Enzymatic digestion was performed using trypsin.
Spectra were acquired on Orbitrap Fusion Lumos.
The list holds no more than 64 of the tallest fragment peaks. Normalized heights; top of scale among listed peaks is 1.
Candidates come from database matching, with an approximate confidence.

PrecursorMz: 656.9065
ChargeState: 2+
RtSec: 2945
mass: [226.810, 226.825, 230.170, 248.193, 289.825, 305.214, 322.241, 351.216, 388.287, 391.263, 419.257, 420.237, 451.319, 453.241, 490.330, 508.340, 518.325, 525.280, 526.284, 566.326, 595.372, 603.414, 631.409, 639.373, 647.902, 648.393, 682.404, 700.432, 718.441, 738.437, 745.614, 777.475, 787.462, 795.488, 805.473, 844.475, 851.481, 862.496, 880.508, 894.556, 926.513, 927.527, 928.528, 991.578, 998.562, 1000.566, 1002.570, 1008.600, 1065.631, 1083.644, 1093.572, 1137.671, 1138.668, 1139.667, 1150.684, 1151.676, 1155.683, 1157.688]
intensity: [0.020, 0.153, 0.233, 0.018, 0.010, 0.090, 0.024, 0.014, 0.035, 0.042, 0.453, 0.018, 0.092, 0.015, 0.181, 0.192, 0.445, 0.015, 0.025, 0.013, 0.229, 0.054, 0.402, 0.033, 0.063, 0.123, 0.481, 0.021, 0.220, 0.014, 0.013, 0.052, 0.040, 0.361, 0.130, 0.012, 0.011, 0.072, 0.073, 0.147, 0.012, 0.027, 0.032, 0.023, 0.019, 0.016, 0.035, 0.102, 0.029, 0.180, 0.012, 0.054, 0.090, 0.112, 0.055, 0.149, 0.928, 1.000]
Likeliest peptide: (+304.21)-NVLSSGK(+304.21)
P(correct): 99%
Modifications: a TMTpro tag on the N-terminus and a TMTpro tag on K7
Elemental formula: C45[13C]14H103N11[15N]4O17
Share of listed intensity explained: 52%
Cleavages seen: 6 of 6
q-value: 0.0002
Order not fixed by the main ion series: none
Fragment annotation:
m/z 682.40: y4
m/z 419.26: b1
m/z 518.33: b2
m/z 631.41: b3
m/z 795.49: y5
m/z 595.37: y3
m/z 718.44: b4
m/z 508.34: y2
m/z 490.33: a2
m/z 894.56: y6
m/z 805.47: b5
m/z 648.39: prec-NH3(2+)
m/z 451.32: y1
m/z 305.21: whole tag
m/z 862.50: b6
m/z 647.90: prec-H2O(2+)
m/z 603.41: a3
m/z 777.48: y5-H2O
m/z 391.26: a1
m/z 787.46: b5-H2O
m/z 700.43: b4-H2O